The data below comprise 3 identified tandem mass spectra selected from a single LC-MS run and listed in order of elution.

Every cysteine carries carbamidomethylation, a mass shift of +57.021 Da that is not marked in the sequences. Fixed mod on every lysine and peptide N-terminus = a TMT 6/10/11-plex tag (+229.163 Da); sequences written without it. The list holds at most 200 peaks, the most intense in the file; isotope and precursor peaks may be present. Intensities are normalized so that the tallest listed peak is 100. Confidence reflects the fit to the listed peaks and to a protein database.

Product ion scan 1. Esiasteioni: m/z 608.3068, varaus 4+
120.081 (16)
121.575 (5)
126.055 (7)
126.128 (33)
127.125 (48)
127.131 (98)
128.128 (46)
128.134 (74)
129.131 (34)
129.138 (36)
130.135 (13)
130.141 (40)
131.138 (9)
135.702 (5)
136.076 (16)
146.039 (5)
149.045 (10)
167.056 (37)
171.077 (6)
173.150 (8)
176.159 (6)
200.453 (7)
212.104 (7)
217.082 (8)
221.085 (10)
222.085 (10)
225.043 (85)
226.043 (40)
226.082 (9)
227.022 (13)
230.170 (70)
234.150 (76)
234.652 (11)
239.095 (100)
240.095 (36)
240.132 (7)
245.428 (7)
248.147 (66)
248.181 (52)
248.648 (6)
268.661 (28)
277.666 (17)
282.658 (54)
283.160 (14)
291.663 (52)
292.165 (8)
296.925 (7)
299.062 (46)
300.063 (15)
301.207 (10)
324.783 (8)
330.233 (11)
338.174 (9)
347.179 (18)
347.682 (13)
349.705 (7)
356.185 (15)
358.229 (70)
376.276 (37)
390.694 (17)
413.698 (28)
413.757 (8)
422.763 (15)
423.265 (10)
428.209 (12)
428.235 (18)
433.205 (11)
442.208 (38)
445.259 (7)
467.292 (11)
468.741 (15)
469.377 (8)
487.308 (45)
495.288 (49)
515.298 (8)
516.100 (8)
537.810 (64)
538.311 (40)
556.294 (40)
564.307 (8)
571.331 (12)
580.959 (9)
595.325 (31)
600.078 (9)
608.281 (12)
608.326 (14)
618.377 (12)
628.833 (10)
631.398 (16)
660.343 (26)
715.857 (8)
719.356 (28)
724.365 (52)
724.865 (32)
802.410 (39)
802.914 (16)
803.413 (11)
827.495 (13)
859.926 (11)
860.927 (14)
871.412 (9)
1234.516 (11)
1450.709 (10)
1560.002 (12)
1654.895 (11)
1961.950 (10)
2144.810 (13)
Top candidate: AGHSEN(deam)GVEEDTEGRTGPK via the M+1 peak, 90%
Chemical formula: C94[13C]8H163N27[15N]2O39 | Calculated mass: 2428.1872 Da | Bonds covered: 13 of 18
Assigned peaks:
126.13: reporter ion
127.13: reporter ion
127.13: reporter ion
128.13: reporter ion
128.13: reporter ion
129.13: reporter ion
129.14: reporter ion
130.14: reporter ion
130.14: reporter ion
131.14: reporter ion
230.17: whole tag
248.15: b3(2+)
248.65: b3(2+) iso1
282.66: b4-18(2+)
283.16: b4-18(2+) iso1
291.66: b4(2+)
292.17: b4(2+) iso1
301.21: b1
330.23: a2
347.18: b5-18(2+)
347.68: b5-18(2+) iso1
356.19: b5(2+)
358.23: b2
376.28: y1
413.70: b6(2+)
413.76: y6-18(2+)
422.76: y6(2+)
423.27: y6(2+) iso1
433.21: b7-18(2+)
442.21: b7(2+)
467.29: a3
495.29: b3
537.81: y8(2+)
538.31: y8(2+) iso1
564.31: b4-18
595.33: y9(2+)
631.40: y4
715.86: y11-17(2+)
724.37: y11(2+)
724.87: y11(2+) iso1
802.41: y13(2+)
802.91: y13(2+) iso1
803.41: y13(2+) iso2
827.50: y6-17
859.93: y14(2+)

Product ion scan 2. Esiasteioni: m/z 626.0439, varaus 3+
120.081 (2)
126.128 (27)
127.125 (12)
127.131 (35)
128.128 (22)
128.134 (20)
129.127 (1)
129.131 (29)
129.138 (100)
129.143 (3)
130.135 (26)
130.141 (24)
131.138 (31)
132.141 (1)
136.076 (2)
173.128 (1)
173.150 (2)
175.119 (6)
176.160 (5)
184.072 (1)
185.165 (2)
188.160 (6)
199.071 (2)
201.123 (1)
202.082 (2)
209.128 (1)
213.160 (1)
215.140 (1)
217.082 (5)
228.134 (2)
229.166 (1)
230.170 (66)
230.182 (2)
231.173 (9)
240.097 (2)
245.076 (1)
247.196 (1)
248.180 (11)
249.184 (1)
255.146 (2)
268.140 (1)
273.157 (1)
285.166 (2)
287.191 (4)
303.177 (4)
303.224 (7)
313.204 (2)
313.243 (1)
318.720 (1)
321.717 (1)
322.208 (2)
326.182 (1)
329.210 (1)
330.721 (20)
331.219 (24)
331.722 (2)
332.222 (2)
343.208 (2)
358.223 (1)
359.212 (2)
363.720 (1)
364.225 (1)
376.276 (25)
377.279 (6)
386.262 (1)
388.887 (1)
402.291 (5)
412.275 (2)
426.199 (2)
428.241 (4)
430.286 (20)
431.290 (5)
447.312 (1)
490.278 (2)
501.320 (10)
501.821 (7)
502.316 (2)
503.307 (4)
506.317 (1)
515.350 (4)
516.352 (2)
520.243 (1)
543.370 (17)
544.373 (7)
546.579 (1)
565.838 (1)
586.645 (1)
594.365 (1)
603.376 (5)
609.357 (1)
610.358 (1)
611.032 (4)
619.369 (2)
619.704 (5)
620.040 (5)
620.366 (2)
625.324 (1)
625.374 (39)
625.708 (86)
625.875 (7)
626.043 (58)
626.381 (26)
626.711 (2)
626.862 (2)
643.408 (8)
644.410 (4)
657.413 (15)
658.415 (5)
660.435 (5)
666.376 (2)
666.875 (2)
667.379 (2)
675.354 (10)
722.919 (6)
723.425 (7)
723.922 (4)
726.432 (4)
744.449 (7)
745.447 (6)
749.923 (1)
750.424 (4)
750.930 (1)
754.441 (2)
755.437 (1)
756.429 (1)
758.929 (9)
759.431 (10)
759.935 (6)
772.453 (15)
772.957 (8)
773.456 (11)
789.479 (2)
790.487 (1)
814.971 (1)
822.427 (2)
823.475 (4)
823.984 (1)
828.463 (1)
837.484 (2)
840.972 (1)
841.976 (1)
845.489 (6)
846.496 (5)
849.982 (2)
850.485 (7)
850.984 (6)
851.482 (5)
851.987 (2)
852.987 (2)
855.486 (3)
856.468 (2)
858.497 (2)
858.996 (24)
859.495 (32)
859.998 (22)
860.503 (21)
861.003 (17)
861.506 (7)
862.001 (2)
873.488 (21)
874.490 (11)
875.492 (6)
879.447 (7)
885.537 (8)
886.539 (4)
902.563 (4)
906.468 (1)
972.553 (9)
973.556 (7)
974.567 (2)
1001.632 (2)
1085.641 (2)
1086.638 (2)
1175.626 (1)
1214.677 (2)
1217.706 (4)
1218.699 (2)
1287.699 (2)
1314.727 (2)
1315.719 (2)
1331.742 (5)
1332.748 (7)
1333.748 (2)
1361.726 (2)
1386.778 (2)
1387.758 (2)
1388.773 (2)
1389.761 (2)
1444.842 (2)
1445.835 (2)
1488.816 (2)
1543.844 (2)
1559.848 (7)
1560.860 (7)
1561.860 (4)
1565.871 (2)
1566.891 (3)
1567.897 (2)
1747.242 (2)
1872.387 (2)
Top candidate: TVLNSEVLEQRK via the M+2 peak, 99%
Chemical formula: C76[13C]8H146N20[15N]2O25 | Calculated mass: 1873.1039 Da | Bonds covered: 10 of 11
Assigned peaks:
126.13: reporter ion
127.13: reporter ion
127.13: reporter ion
128.13: reporter ion
128.13: reporter ion
129.13: reporter ion
129.13: reporter ion
129.14: reporter ion
129.14: reporter ion
130.14: reporter ion
130.14: reporter ion
131.14: reporter ion
132.14: reporter ion iso1
184.07: internal NS-18
185.17: internal VL-28
199.07: internal SE-18
202.08: internal NS
213.16: internal VL
217.08: internal SE
228.13: internal LN
230.17: whole tag
231.17: whole tag iso1
285.17: internal QR
303.22: a1
322.21: y3-17(2+)
330.72: y3(2+)
331.22: b1
332.22: b1 iso1
376.28: y1
377.28: y1 iso1
402.29: a2
412.28: b2-18
430.29: b2
431.29: b2 iso1
501.32: y6(2+)
501.82: y6(2+) iso1
515.35: y2-17
516.35: y2-17 iso1
543.37: b3
544.37: b3 iso1
565.84: y7(2+)
609.36: y8(2+)
619.37: precursor-18(3+)
619.70: precursor-17(3+)
620.04: precursor-17(3+) iso1
625.37: precursor(3+)
625.71: precursor(3+) iso1
626.04: precursor(3+) iso2
626.38: precursor(3+) iso3
643.41: y3-17
644.41: y3-17 iso1
657.41: b4
658.42: b4 iso1
660.44: y3
666.38: y9(2+)
666.88: y9(2+) iso1
667.38: y9(2+) iso2
722.92: y10(2+)
723.43: y10(2+) iso1
723.92: y10(2+) iso2
726.43: b5-18
744.45: b5
745.45: b5 iso1
749.92: b11(2+)
750.42: b11(2+) iso1
750.93: b11(2+) iso2
772.45: y11(2+)
772.96: y11(2+) iso1
773.46: y11(2+) iso2
789.48: y4
790.49: y4 iso1
845.49: a6
846.50: a6 iso1
856.47: b6-17
873.49: b6
874.49: b6 iso1
875.49: b6 iso2
885.54: y5-17
886.54: y5-17 iso1
902.56: y5
972.55: b7
973.56: b7 iso1
974.57: b7 iso2
1001.63: y6
1085.64: b8
1086.64: b8 iso1
1214.68: b9
1217.71: y8
1218.70: y8 iso1
1314.73: y9-17
1315.72: y9-17 iso1
1331.74: y9
1332.75: y9 iso1
1333.75: y9 iso2
1444.84: y10
1445.84: y10 iso1

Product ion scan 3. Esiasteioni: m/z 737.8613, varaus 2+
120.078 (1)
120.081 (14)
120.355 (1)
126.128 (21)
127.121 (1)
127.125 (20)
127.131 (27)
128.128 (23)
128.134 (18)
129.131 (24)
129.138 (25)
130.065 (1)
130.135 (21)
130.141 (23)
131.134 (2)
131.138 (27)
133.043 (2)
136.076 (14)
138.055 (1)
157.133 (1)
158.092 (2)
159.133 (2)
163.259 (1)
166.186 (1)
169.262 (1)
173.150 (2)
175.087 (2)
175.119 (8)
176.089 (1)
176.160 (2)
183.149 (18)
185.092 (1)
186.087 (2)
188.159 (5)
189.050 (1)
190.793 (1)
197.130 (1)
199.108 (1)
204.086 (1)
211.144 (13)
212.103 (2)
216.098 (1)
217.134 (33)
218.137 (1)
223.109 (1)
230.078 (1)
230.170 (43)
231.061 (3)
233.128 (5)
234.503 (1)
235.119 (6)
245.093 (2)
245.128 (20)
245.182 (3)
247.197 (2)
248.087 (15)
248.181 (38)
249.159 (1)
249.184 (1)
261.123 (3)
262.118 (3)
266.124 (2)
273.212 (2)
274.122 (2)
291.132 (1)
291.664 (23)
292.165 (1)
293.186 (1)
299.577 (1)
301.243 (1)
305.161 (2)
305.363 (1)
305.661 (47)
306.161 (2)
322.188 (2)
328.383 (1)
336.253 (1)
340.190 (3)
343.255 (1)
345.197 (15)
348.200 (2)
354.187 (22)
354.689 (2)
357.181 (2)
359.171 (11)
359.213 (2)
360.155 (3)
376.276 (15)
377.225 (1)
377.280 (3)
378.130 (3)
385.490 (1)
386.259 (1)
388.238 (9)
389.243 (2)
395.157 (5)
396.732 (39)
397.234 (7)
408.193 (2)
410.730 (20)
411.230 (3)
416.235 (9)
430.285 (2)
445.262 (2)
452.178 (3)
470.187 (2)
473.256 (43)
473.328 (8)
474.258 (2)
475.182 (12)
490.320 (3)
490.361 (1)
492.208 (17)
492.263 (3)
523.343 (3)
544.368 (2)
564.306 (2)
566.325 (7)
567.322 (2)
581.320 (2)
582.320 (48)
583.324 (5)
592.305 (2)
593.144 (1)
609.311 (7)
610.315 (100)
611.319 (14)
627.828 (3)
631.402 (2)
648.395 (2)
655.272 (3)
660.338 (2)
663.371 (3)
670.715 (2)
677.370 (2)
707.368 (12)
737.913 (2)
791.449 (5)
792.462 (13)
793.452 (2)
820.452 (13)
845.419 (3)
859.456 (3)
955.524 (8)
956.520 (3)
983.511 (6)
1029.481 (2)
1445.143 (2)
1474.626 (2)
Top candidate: DAGHPLYPFND, 99%
Chemical formula: C65[13C]4H96N15[15N]O20 | Calculated mass: 1473.7091 Da | Bonds covered: 9 of 10
Assigned peaks:
120.08: Imm-F
126.13: reporter ion
127.12: reporter ion
127.13: reporter ion
127.13: reporter ion
128.13: reporter ion
128.13: reporter ion
129.13: reporter ion
129.14: reporter ion
130.14: reporter ion
130.14: reporter ion
131.13: reporter ion
131.14: reporter ion
136.08: Imm-Y
230.08: y2-18
230.17: whole tag
231.06: y2-17
248.09: y2
266.12: internal AGH
345.20: b1
348.20: internal HPL
354.19: b5(2+)
354.69: b5(2+) iso1
359.17: internal PFN
378.13: y3-17
388.24: a2
389.24: a2 iso1
395.16: y3
408.19: internal YPF
410.73: b6(2+)
411.23: b6(2+) iso1
416.24: b2
445.26: a3
473.26: b3
474.26: b3 iso1
475.18: y4-17
492.21: y4
492.26: b7(2+)
582.32: a4
583.32: a4 iso1
592.31: b4-18
610.32: b4
611.32: b4 iso1
655.27: y5
707.37: b5
792.46: a6
820.45: b6
955.52: a7
956.52: a7 iso1
983.51: b7

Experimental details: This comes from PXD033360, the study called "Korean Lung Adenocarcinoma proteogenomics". Sample species: Homo sapiens. Recorded for this sample: material: lung tissue; clinical group: never-smoker lung adenocarcinoma without EGFR or ALK alteration; extract: tryptic peptides, high-pH reversed-phase fraction, global proteome; fraction: 2. The protease used was trypsin. For these measurements the instrument was Q Exactive and fragmentation was done by HCD.